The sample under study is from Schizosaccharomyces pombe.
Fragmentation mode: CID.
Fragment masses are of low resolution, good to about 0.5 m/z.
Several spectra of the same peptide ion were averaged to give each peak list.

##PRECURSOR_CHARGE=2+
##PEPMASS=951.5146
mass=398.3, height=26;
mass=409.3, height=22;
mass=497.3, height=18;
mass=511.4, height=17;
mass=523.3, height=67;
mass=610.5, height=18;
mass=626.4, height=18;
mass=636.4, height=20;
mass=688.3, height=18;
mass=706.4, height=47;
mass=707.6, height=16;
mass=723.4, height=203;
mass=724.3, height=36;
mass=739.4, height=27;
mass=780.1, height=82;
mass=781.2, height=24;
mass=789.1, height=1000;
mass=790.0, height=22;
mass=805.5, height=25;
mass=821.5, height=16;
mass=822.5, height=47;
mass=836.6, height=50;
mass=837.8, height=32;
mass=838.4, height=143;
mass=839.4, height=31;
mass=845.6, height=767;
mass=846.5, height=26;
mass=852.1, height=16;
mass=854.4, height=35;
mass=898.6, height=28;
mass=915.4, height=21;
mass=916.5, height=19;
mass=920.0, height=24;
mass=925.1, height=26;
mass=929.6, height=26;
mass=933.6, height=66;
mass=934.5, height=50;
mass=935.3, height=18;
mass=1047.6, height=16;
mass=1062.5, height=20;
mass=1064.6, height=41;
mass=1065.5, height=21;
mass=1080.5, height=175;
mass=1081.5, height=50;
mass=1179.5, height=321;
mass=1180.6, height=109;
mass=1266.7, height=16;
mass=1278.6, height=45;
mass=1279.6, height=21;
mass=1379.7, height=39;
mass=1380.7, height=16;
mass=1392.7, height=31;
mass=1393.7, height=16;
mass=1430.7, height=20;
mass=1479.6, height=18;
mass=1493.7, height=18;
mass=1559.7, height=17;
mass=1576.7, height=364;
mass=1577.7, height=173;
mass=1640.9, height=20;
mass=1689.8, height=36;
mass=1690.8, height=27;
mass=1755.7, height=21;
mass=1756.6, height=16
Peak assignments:
409.3  y3 +FDK
523.3  y4 +N
636.4  y5 +L
838.4  y7 +DS
1080.5  y9 +EL
1179.5  y10 +V
1278.6  y11 +V
1392.7  y12 +N
1576.7  y14 +PS
789.1  y14 2+
1689.8  y15 +L
845.6  y15 2+
822.5  b8
1064.6  b10 +EL
1266.7  b12 +DS
1379.7  b13 +L
1640.9  b15 +NF
1062.5  y9-H2O
780.1  y14-H2O 2+
805.5  b8-NH3
933.6  b9-H2O
1047.6  b10-NH3
723.4  b7 or y6
839.4  y7 isotope
1065.5  b10 isotope
1081.5  y9 isotope
1180.6  y10 isotope
1279.6  y11 isotope
1380.7  b13 isotope
1393.7  y12 isotope
1577.7  y14 isotope
1690.8  y15 isotope
Rank 1: IVLPSNVVELDSLNFDK (99%)
Formula: C86H140N20O28 | Monoisotopic mass: 1901.0146 Da | Protein: Protein disulfide-isomerase C17H9.14c (SPAC17H9.14c, O13811) | Location: 136-152 | Stretches of unproven order: I1-V2, P4-S5, E9-L10, D11-S12, D16-K17